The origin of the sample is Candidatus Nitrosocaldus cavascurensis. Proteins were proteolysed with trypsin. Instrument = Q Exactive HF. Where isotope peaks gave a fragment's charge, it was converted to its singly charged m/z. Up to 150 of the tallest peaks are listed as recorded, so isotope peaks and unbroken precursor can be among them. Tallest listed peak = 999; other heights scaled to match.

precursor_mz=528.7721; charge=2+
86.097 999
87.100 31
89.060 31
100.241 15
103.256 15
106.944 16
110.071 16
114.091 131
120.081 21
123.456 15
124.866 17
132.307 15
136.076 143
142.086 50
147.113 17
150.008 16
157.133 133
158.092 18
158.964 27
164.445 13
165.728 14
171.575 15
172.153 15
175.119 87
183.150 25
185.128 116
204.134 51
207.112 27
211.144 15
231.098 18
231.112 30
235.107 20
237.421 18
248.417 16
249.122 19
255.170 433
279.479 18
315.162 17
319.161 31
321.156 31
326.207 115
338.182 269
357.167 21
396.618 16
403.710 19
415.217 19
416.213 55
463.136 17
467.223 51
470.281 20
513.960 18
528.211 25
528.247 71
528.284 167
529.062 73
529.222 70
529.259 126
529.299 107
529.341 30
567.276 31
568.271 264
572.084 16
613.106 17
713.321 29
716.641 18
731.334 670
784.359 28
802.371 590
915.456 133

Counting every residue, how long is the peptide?
The peptide has 8 residues.

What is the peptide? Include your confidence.
1. (ac)-VLAYTEYR (very strong, 99%)

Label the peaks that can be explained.
Imm-L/I at 86.097, y5 at 731.334, y6 at 802.371, b2 at 255.170, y2 at 338.182, y4 at 568.271, Imm-Y at 136.076, internal LA-CO at 157.133, y7 at 915.456, a1 at 114.091, internal LA at 185.128, b3 at 326.207, y1 at 175.119, y3 at 467.223, b1 at 142.086, y2-NH3 at 321.156, Imm-L/I M+1 at 87.100, y5-H2O at 713.321, y6-H2O at 784.359, internal AY-CO at 207.112, y5-H2O(2+) at 357.167, internal AY at 235.107, y1-NH3 at 158.092, internal TE at 231.098